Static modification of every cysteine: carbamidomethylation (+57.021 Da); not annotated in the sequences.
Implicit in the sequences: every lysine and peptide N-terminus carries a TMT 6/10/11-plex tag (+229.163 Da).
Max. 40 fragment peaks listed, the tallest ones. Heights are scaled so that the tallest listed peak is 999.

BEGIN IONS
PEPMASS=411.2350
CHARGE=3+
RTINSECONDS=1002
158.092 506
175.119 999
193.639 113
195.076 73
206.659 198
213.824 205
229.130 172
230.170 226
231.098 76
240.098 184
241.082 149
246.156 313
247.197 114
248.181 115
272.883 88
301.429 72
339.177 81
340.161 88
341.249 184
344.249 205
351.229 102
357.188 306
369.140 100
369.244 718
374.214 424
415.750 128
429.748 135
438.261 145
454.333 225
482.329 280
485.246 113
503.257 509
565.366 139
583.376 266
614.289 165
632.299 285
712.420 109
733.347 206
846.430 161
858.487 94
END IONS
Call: RITEEQAR
Est. probability: 50%
Not ruled out: RLTEEQAR, 35%
Mass alone cannot separate the I and L versions.
Assigned peaks (top candidate): y1 175.119, y2 246.156, y3 374.214, y4 503.257, y5 632.299, y6 733.347, y7 846.430, b1(2+) 193.639, b5 858.487, b5(2+) 429.748, y1-17 158.092, y2-17 229.130, y3-17 357.188, y4-18 485.246, y5-18 614.289, b2-17 482.329, b3-17 583.376, b4-17 712.420, int(TE) 231.098, cleaved tag 230.170

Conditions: Sample organism: Mus musculus. Recorded for this sample: run type: fraction series; material: hippocampus; time: 12 months of age; extract: RIPA-insoluble fraction (8 M urea, 2% SDS); tmt mix: wild type and N40K transgenic; fraction: 29. enzyme=trypsin. The peptide ions were fragmented by HCD; the mass spectrometer was Q Exactive HF.